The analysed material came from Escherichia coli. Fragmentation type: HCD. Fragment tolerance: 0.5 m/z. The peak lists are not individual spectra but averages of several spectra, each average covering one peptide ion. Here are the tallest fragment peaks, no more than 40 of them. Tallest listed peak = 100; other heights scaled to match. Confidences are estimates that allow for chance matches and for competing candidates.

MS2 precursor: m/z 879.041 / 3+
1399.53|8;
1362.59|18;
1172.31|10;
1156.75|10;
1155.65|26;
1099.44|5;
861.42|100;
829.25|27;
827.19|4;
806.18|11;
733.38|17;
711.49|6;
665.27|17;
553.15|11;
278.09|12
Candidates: {"GYGQWEYNFQGNNSEGADAQTGNK": 0.60, "another sequence or form": 0.40}
Peak identities: 278.09 b3, 733.38 y7, 861.42 y9, 1362.59 y14